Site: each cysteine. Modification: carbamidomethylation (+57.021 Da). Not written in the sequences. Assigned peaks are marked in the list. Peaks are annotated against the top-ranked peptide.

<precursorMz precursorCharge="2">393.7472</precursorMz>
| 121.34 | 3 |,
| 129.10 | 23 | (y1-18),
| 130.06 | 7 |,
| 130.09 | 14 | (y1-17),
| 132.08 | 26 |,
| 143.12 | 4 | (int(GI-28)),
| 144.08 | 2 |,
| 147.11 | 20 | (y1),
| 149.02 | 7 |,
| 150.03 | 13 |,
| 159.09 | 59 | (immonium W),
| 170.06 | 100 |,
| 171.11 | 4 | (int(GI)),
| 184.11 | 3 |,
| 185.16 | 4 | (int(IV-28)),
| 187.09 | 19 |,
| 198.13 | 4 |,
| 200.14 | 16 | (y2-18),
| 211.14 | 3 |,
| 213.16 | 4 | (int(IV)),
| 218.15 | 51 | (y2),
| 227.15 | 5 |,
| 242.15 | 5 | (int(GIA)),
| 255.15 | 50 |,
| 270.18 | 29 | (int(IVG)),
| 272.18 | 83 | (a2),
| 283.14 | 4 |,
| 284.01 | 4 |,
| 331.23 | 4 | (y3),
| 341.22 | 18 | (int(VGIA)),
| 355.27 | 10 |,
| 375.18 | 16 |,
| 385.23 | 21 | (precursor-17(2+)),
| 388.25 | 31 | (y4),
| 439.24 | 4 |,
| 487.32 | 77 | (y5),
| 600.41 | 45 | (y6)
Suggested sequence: WIVGIAK
Estimated probability: 99%
Formula: C39H63N9O8 | Calculated mass: 785.4800 Da | Intensity explained: 65% | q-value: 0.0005 | Protein match: Mitogen-activated protein kinase kinase kinase 20 (MAP3K20, Q9NYL2) | Protein positions: 500-506 | Measured neutral mass: 785.480 Da | Residues the ladder does not order: none

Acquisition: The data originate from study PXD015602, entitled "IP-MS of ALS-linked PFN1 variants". The biological source of the sample is Homo sapiens. The proteins underwent trypsin digestion. The peptide ions were fragmented by HCD; the mass spectrometer was Q Exactive.